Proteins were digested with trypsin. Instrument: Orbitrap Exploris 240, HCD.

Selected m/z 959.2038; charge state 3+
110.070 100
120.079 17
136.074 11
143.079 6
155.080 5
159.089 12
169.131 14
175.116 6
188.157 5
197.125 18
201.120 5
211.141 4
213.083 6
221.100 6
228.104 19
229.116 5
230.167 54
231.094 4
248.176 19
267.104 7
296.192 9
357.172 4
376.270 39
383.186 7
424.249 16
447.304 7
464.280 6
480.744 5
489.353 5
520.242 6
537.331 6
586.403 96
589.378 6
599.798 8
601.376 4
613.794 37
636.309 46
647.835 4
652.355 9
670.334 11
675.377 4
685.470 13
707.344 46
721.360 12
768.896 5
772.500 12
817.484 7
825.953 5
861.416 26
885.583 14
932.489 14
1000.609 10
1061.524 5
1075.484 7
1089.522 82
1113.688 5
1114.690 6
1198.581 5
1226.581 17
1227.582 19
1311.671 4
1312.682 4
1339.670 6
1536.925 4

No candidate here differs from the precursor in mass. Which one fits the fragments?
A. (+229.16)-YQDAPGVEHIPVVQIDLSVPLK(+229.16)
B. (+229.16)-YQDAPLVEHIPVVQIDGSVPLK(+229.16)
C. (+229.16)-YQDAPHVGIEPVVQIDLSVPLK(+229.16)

Answer: A
Matched fragment ions of the b and y series: 16 for A, 7 for B and 12 for C.

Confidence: almost certain, 99%
Assignments: 376.27 y1, 489.35 y2, 586.40 y3, 685.47 y4, 772.50 y5, 885.58 y6, 1000.61 y7, 1113.69 y8, 1536.93 y12, 636.31 b3, 707.34 b4, 861.42 b6, 1089.52 b8, 1226.58 b9, 613.79 b9(2+), 1339.67 b10, 670.33 b10(2+), 1061.52 a8, 1198.58 a9, 1311.67 a10, 155.08 int PG, 169.13 int PV-28, 197.13 int PV, 201.12 int LS, 211.14 int IP, 229.12 int VE, 267.10 int EH, 296.19 int PVV, 357.17 int QID, 383.19 int PGVE, 424.25 int PVVQ, 520.24 int PGVEH, 537.33 int PVVQI, 652.36 int PVVQID, 110.07 immonium H, 136.07 immonium Y, 230.17 whole tag, 1114.69 y8 isotope, 1227.58 b9 isotope, 1312.68 a10 isotope